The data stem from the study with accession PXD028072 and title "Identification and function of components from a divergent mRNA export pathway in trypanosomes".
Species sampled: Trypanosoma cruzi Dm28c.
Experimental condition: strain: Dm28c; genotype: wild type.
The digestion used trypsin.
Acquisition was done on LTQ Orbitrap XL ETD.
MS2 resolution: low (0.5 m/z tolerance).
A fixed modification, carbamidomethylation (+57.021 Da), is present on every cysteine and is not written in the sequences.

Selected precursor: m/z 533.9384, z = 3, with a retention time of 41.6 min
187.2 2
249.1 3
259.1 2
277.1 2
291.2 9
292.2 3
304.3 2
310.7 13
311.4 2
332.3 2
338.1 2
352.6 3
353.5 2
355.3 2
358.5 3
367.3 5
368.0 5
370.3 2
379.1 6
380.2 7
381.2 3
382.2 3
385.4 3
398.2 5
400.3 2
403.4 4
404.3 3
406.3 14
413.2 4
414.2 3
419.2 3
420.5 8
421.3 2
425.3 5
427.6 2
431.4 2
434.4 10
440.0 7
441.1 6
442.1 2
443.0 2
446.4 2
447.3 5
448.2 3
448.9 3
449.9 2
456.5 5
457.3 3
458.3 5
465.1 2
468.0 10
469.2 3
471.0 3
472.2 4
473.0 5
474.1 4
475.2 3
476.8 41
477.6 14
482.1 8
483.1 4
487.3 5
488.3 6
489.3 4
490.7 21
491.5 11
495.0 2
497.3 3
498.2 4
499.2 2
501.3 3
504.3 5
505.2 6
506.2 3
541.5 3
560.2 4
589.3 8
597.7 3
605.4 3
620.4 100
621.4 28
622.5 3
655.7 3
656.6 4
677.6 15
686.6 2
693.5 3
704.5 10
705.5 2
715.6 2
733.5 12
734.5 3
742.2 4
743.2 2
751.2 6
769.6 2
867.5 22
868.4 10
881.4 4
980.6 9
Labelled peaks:
m/z 291.2: y(3)+
m/z 406.3: y(4)+
m/z 620.4: y(6)+
m/z 310.7: y(6)++
m/z 733.5: y(7)+
m/z 677.6: y(12)++
m/z 403.4: b(3)+
m/z 704.5: b(6)+
m/z 867.5: b(7)+
m/z 434.4: b(7)++
m/z 980.6: b(8)+
m/z 490.7: b(8)++
m/z 621.4: y(6)+ 13C
m/z 705.5: b(6)+ 13C
m/z 734.5: y(7)+ 13C
m/z 868.4: b(7)+ 13C
Peptide matches:
#1 VFREGDYITLDGSK (0.99)
Modified residues: none; Elemental formula: C71H110N18O24; Monoisotopic mass: 1598.7940 Da; Precursor error: -0.4 ppm; Explained intensity: 44%; Bonds covered: 7 of 13; Neutral mass: 1598.793 Da